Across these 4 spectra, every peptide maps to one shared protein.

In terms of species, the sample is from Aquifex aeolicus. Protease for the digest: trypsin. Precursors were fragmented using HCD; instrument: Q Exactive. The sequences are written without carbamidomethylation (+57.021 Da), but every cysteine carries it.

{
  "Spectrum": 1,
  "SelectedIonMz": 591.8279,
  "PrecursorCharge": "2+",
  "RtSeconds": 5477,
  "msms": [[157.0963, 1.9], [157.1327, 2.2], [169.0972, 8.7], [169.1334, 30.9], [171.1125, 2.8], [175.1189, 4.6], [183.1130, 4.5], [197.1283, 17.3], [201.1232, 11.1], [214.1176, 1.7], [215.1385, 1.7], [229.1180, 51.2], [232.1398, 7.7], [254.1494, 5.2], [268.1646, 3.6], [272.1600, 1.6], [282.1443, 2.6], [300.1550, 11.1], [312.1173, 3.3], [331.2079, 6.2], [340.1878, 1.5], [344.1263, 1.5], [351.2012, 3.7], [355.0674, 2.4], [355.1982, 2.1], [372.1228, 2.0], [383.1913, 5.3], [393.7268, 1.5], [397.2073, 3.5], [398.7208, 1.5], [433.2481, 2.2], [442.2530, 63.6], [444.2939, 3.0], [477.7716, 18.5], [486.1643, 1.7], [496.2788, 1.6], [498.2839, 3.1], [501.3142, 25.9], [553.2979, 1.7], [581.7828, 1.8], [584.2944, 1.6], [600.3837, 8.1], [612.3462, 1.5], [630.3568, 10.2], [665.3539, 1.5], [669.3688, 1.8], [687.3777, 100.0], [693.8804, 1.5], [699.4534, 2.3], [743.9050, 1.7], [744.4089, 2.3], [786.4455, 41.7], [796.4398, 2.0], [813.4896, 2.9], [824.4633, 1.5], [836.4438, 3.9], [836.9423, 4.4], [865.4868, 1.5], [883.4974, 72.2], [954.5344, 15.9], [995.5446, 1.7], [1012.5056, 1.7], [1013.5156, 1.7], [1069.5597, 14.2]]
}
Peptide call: LDAPVGEGLVGR
Estimated confidence: 0.99
Peak identities: 175.1189 -> y1, 232.1398 -> y2, 331.2079 -> y3, 444.2939 -> y4, 501.3142 -> y5, 630.3568 -> y6, 687.3777 -> y7, 786.4455 -> y8, 393.7268 -> y8^2, 883.4974 -> y9, 442.2530 -> y9^2, 954.5344 -> y10, 477.7716 -> y10^2, 1069.5597 -> y11, 229.1180 -> b2, 300.1550 -> b3, 397.2073 -> b4, 496.2788 -> b5, 553.2979 -> b6, 612.3462 -> y6-H2O, 669.3688 -> y7-H2O, 865.4868 -> y9-H2O, 433.2481 -> y9-H2O^2, 282.1443 -> b3-H2O, 201.1232 -> a2, 272.1600 -> a3, 157.0963 -> int(VG), 169.0972 -> int(AP), 169.1334 -> int(PV-CO), 171.1125 -> int(GL), 197.1283 -> int(PV), 254.1494 -> int(PVG), 268.1646 -> int(APV), 383.1913 -> int(DAPV)

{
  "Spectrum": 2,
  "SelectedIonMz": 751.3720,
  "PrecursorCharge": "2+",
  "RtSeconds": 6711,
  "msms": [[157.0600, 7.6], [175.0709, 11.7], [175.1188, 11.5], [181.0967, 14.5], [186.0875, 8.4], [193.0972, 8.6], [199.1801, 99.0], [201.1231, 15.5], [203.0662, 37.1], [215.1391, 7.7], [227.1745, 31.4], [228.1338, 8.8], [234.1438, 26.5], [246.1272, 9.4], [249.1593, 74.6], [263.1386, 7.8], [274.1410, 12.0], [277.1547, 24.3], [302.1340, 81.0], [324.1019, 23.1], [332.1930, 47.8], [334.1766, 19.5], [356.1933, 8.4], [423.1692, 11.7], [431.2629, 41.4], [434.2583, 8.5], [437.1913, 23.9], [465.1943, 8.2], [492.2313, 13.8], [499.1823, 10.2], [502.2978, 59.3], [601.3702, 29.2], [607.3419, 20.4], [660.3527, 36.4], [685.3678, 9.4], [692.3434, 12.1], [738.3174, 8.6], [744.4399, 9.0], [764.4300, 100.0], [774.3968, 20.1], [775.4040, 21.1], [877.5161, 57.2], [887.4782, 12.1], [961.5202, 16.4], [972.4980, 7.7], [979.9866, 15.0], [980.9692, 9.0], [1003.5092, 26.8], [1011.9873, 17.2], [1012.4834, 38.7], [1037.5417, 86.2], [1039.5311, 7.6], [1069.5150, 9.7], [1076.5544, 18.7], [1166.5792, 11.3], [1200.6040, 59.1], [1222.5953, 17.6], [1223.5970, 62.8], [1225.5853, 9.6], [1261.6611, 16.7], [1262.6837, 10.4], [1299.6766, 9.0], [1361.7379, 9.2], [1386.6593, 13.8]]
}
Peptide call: SDVYCIYVAVGQK
Estimated confidence: 0.99
Peak identities: 332.1930 -> y3, 431.2629 -> y4, 502.2978 -> y5, 601.3702 -> y6, 764.4300 -> y7, 877.5161 -> y8, 1037.5417 -> y9, 1200.6040 -> y10, 1299.6766 -> y11, 203.0662 -> b2, 302.1340 -> b3, 465.1943 -> b4, 738.3174 -> b6, 175.0709 -> a2, 274.1410 -> a3, 186.0875 -> int(GQ), 228.1338 -> int(AVG), 249.1593 -> int(IY-CO), 263.1386 -> int(VY), 277.1547 -> int(IY), 324.1019 -> int(YC), 334.1766 -> int(YVA), 356.1933 -> int(AVGQ), 423.1692 -> int(VYC)

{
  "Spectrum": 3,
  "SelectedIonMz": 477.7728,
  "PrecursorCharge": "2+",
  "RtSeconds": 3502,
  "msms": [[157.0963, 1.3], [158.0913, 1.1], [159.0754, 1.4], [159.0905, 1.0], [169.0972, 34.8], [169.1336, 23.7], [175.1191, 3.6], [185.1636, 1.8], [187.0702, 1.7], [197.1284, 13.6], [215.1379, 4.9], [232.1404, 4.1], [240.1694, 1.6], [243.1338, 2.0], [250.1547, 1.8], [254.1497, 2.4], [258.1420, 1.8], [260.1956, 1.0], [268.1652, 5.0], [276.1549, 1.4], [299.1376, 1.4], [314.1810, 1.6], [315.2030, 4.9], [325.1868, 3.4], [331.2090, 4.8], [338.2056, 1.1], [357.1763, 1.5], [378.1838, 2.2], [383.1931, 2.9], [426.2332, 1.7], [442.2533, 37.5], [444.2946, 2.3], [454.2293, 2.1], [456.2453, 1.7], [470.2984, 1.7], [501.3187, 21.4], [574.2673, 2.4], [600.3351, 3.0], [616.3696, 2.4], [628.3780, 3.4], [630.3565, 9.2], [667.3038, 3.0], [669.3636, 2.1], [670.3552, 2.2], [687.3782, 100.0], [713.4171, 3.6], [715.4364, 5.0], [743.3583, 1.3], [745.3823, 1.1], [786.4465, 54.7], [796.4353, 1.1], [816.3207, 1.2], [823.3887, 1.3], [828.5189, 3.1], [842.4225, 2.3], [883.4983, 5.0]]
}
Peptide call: APVGEGLVGR
Estimated confidence: 0.99
Peak identities: 175.1191 -> y1, 232.1404 -> y2, 331.2090 -> y3, 444.2946 -> y4, 501.3187 -> y5, 630.3565 -> y6, 687.3782 -> y7, 786.4465 -> y8, 883.4983 -> y9, 442.2533 -> y9^2, 169.0972 -> b2, 268.1652 -> b3, 325.1868 -> b4, 454.2293 -> b5, 158.0913 -> y1-NH3, 314.1810 -> y3-NH3, 669.3636 -> y7-H2O, 670.3552 -> y7-NH3, 250.1547 -> b3-H2O, 240.1694 -> a3, 426.2332 -> a5, 157.0963 -> int(VG), 159.0754 -> int(GE-CO), 169.1336 -> int(PV-CO), 187.0702 -> int(GE), 197.1284 -> int(PV), 254.1497 -> int(PVG), 357.1763 -> int(GEGL), 383.1931 -> int(PVGE)

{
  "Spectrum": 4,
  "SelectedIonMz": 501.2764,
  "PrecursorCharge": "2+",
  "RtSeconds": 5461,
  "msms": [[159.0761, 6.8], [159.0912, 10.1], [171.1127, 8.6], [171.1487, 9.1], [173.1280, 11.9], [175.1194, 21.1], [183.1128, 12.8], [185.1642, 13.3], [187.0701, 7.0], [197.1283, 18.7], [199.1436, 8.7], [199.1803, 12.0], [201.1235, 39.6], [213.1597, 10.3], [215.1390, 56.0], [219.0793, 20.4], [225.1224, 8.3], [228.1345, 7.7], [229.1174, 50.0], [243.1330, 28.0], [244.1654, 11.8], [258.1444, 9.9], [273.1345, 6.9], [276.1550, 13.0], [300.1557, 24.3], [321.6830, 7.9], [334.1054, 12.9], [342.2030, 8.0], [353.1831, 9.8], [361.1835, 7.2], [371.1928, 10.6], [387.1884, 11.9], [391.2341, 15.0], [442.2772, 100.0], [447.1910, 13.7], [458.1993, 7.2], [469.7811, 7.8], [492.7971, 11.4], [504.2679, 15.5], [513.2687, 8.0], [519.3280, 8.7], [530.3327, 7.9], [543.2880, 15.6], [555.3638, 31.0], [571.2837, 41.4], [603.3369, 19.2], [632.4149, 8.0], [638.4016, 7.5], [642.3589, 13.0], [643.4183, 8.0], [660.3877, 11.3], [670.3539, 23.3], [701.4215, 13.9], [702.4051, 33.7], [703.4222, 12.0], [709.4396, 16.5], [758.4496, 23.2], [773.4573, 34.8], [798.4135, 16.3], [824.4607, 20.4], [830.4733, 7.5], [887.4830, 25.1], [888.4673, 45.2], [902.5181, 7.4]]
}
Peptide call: IDAM[Oxidation]IPIGR
Estimated confidence: 0.99
Peak identities: 175.1194 -> y1, 442.2772 -> y4, 555.3638 -> y5, 702.4051 -> y6, 888.4673 -> y8, 229.1174 -> b2, 300.1557 -> b3, 447.1910 -> b4, 638.4016 -> y6-CH4SO, 709.4396 -> y7-CH4SO, 824.4607 -> y8-CH4SO, 201.1235 -> a2, 334.1054 -> int(DAM[Oxidation])

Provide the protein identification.
ATP synthase subunit alpha (atpA, O66907).

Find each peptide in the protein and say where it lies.
LDAPVGEGLVGR (96-107), APVGEGLVGR (98-107), IDAMIPIGR (154-162), SDVYCIYVAVGQK (190-202).

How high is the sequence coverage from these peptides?
34 out of 503 residues (7%).